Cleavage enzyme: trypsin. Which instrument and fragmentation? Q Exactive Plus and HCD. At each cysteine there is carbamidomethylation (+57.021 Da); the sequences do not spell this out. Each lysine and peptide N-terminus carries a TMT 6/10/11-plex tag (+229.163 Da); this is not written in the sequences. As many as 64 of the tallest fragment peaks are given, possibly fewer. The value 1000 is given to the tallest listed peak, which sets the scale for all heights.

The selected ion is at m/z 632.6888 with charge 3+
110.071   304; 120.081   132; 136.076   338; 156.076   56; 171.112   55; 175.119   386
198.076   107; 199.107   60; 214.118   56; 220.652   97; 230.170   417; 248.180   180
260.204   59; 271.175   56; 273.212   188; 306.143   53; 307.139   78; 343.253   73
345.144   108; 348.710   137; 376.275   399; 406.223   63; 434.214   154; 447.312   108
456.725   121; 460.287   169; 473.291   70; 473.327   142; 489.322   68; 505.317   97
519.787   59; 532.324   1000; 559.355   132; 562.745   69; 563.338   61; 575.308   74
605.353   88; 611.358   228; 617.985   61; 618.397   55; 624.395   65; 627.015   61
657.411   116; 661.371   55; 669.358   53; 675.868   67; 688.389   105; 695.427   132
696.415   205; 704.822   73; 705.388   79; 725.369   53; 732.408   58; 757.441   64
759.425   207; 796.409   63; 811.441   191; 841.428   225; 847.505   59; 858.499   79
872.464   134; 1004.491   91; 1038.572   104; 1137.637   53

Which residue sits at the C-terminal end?
Residue: arginine (R).

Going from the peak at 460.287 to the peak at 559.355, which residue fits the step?
Peak-to-peak difference 99.068; matches valine (V), residue mass 99.068.

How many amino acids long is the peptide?
Residues: 15.

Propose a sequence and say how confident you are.
M(ox)PTLAVNIDHVATIR
Match confidence: 0.99

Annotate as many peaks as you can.
110.071 → H immonium
175.119 → y1
230.170 → cleaved tag
271.175 → y2-NH3
348.710 → y6^2
406.223 → y7^2
460.287 → y4
519.787 → y9^2
559.355 → y5
575.308 → b3
611.358 → precursor-CH4SO^3
624.395 → b4-CH4SO
627.015 → precursor-NH3^3
669.358 → b10^2
688.389 → b4
695.427 → b5-CH4SO
696.415 → y6
759.425 → b5
811.441 → y7
858.499 → b6
1038.572 → y9
1137.637 → y10